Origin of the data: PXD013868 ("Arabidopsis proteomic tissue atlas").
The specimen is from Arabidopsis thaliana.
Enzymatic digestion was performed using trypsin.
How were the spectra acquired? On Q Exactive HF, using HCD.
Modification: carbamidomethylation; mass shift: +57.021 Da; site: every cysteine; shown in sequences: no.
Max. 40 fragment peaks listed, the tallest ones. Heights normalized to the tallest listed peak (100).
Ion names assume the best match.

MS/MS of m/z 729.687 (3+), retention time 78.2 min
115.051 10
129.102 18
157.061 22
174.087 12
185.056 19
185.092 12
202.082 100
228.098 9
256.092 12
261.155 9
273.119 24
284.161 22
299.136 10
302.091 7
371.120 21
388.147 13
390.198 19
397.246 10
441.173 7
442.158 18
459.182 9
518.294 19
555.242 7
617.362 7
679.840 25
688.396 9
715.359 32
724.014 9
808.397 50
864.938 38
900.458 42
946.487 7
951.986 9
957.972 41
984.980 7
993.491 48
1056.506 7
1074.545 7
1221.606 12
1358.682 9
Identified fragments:
ion	m/z
y3+ +NEK	390.198
y4+ +K	518.294
y5+ +V	617.362
y6+ +A	688.396
y8+ +EE	946.487
y9+ +Q	1074.545
y10+ +F	1221.606
y11+ +H	1358.682
y11++	679.840
y12++ +A	715.359
y13++ +W	808.397
y14++ +L	864.938
y15++ +A	900.458
y16++ +D	957.972
y17++ +A	993.491
b2+ +SN	202.082
b3+ +A	273.119
b4+ +D	388.147
b5+ +A	459.182
y1-H2O+	129.102
y17-NH3++	984.980
b2-NH3+	185.056
b3-NH3+	256.092
b4-NH3+	371.120
b5-H2O+	441.173
b5-NH3+	442.158
b6-NH3+	555.242
a2+	174.087
parent-NH3+++	724.014
Plausible peptides:
- SNADALWAHFQEEAVKNEK (prob. 99%)
Formula: C96H143N27O32 | Intensity explained: 83% | Cleavages seen: 14 of 18 | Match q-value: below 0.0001 | Residues the ladder does not order: S1-N2, N17-K19